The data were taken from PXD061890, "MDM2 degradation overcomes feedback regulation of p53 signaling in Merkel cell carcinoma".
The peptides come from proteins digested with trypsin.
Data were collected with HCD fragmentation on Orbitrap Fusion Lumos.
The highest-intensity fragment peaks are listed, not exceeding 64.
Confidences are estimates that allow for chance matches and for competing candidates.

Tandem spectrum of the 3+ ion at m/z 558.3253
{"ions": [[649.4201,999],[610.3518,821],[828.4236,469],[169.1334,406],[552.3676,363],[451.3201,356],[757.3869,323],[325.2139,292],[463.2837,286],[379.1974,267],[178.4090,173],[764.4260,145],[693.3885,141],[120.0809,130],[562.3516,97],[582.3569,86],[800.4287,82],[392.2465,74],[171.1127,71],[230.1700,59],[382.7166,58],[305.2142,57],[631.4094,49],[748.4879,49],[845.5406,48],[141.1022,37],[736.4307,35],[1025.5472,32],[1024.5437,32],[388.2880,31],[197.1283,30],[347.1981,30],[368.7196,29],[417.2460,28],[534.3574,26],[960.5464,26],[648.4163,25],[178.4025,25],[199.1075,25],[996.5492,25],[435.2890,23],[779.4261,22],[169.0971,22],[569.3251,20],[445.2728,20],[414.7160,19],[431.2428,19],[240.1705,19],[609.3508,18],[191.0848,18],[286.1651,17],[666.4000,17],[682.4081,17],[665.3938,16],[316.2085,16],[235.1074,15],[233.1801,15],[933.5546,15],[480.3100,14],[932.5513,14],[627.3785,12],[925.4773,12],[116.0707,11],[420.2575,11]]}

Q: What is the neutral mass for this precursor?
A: The m/z less the proton mass (1.00728), all multiplied by 3, is 1671.954 Da.

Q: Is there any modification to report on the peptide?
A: Yes. Modification entry: a TMTpro tag on the N-terminus, oxidation on M4 and a TMTpro tag on K10.

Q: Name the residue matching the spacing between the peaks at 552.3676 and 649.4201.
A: The spacing of 97.0525 matches proline (P), whose residue mass is 97.0528.

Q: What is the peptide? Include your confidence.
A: [TMTpro]-SAFM[Oxidation]APVPTK[TMTpro]
Confidence: almost certain

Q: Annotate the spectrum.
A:
  451.3201 y1
  552.3676 y2
  649.4201 y3
  325.2139 y3(2+)
  748.4879 y4
  845.5406 y5
  392.2465 b1
  463.2837 b2
  610.3518 b3
  757.3869 b4
  828.4236 b5
  925.4773 b6
  1024.5437 b7
  534.3574 y2-H2O
  631.4094 y3-H2O
  316.2085 y3-H2O(2+)
  445.2728 b2-H2O
  693.3885 b4-CH4SO
  764.4260 b5-CH4SO
  960.5464 b7-CH4SO
  435.2890 a2
  582.3569 a3
  800.4287 a5
  996.5492 a7
  141.1022 internal-AP-CO
  169.0971 internal-AP
  169.1334 internal-PV-CO
  171.1127 internal-PT-CO
  197.1283 internal-PV
  199.1075 internal-PT
  120.0809 imm(F)
  305.2142 whole tag
  1025.5472 b7 iso1

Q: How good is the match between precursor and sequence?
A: Error in ppm: +1.5 (calculated m/z 558.3244).

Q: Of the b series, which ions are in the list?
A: b1, b2, b3, b4, b5, b6 and b7.

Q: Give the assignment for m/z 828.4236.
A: The m/z 828.4236 peak is b5, meaning the first 5 residues (SAFMA), charge 1+.

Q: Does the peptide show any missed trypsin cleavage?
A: No.